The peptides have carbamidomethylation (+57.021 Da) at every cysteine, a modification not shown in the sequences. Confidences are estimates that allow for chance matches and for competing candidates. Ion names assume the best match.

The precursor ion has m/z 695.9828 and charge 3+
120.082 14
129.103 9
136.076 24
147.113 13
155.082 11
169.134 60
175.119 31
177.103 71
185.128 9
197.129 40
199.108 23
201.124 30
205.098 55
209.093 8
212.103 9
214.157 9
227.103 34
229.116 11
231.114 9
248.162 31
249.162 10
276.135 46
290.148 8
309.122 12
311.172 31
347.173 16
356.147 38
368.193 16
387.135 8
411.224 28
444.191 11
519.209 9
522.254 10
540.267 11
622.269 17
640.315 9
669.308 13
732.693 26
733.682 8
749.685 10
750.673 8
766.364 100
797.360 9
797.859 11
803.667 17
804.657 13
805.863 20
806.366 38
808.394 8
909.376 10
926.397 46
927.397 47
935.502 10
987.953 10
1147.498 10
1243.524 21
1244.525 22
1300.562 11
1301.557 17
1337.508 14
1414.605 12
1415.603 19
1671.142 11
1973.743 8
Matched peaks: {"y1 +K": 147.113, "y2 +T": 248.162, "y3 +Y": 411.224, "y4 +E": 540.267, "y5 +E": 669.308, "y6 +P": 766.364, "y7 +C": 926.397, "y10 +PGY": 1243.524, "y10 2+": 622.269, "y11 +G": 1300.562, "y12 +N": 1414.605, "y14 2+ +PV": 805.863, "b2 +GF": 205.098, "b3 +A": 276.135, "b4 +A": 347.173, "y1-H2O": 129.103, "y4-H2O": 522.254, "y7-NH3": 909.376, "y14-NH3 2+": 797.360, "a2": 177.103, "internal GP": 155.082, "internal PV-CO": 169.134, "internal PV": 197.129, "internal EP-CO": 199.108, "internal EP-H2O": 209.093, "internal GPG": 212.103, "internal EP": 227.103, "internal FAA": 290.148, "internal PVN": 311.172, "internal PEE": 356.147, "internal PVNG": 368.193, "internal CPE": 387.135, "internal PEEY": 519.209, "Imm-F": 120.082, "Imm-Y": 136.076, "y14-NH3 2+ 13C": 797.859, "y14 2+ 13C": 806.366, "y7 13C": 927.397, "y10 13C": 1244.525, "y11 13C": 1301.557, "y12 13C": 1415.603}
Possible sequences:
1. GFAAEPVNGPGYCPEEYTK: high, 99%
Modifications: only the fixed ones
Monoisotopic mass: 2084.9150 Da
Backbone bonds with an ion: 14 of 18
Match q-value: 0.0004
Protein: Beta-hexosaminidase (MGAL_10B046843, A0A8B6FAD1)
Location: 526-544
Protein's organism: Mytilus galloprovincialis
Measured neutral mass: 2084.927 Da
Order taken from the database: G1-F2, P6-V7, P10-Y12

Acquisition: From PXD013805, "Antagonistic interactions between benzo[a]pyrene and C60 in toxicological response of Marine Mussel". Sample species: Mytilus galloprovincialis. The sample: material: digestive gland. The sample was digested using trypsin. The spectra were recorded on LTQ Orbitrap Velos.